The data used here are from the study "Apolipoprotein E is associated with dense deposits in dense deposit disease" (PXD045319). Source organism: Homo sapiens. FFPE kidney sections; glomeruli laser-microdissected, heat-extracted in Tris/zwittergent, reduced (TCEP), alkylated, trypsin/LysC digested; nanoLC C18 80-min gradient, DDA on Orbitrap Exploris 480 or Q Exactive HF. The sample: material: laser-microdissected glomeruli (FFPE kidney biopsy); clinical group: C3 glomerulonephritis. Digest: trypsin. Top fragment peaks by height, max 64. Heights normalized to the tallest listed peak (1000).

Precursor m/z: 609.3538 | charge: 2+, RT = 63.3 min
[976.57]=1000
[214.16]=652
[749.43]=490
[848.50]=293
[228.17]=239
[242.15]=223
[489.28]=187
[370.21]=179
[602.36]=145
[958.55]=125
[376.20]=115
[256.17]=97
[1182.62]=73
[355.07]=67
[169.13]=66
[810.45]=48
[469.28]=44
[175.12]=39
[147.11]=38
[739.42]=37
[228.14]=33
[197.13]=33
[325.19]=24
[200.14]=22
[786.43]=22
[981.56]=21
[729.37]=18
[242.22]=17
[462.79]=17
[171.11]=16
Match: [Carbamidomethyl]-AIQVFLLGGSR (uncertain, 60%)
Precursor neutral mass: 1216.693 Da
Fragment matches: internal-LG at 171.11; y1 at 175.12; a2 at 214.16; b2 at 242.15; b3 at 370.21; y4 at 376.20; b4 at 469.28; y5 at 489.28; y6 at 602.36; y7 at 749.43; y8 at 848.50; y9-H2O at 958.55; y9 at 976.57